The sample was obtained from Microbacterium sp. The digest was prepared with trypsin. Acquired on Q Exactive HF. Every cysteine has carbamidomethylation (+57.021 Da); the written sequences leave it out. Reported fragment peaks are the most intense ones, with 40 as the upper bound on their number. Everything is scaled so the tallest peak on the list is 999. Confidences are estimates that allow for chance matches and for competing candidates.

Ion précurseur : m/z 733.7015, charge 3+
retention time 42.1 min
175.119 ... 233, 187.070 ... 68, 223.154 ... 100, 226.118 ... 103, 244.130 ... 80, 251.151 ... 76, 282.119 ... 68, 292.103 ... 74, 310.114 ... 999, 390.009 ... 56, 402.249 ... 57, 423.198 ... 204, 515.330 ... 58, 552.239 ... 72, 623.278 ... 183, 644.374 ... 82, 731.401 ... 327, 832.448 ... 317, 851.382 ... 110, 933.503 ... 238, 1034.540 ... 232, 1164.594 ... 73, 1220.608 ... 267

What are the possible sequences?
DGHIEALDKGETTTSELVQR (near certain)

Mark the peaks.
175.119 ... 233 [y1], 187.070 ... 68 [internal-GE], 223.154 ... 100 [internal-HI-CO], 226.118 ... 103 [?], 244.130 ... 80 [internal-DK], 251.151 ... 76 [internal-HI], 282.119 ... 68 [a3], 292.103 ... 74 [b3-H2O], 310.114 ... 999 [b3], 390.009 ... 56 [?], 402.249 ... 57 [y3], 423.198 ... 204 [b4], 515.330 ... 58 [y4], 552.239 ... 72 [b5], 623.278 ... 183 [b6], 644.374 ... 82 [y5], 731.401 ... 327 [y6], 832.448 ... 317 [y7], 851.382 ... 110 [b8], 933.503 ... 238 [y8], 1034.540 ... 232 [y9], 1164.594 ... 73 [?], 1220.608 ... 267 [y11]